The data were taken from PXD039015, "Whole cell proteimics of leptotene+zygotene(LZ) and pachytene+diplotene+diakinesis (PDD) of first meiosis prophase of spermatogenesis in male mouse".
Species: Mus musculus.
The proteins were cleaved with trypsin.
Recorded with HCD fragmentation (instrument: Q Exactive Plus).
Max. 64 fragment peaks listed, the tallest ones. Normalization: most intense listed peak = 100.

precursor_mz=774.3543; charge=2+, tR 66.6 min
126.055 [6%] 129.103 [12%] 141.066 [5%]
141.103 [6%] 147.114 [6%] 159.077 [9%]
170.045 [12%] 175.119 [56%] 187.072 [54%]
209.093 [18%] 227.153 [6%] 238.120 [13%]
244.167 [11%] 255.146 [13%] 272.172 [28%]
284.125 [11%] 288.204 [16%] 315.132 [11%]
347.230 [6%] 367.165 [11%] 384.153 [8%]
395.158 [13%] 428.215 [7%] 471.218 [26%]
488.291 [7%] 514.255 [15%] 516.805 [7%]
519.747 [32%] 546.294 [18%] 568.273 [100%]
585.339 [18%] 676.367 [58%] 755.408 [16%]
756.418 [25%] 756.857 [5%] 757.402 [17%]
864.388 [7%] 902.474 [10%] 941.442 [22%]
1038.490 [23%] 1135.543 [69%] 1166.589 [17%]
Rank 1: EPGEPPPGEQEEPR
ID confidence: strong, 90%
Competing matches: n/a
Chemical formula: C65H98N18O26
Share of listed intensity explained: 59%
Bond coverage: 6 of 13
Residues whose order the peaks leave open: E1-G3, P7-E12
Fragment matches: internal GE-CO 159.077, y1 175.119, internal GE 187.072, b2-H2O 209.093, y2-NH3 255.146, y2 272.172, b3 284.125, internal GEQ 315.132, b4-H2O 395.158, y8 2+ 471.218, y9 2+ 519.747, y10 2+ 568.273, y8 941.442, y9 1038.490, y10 1135.543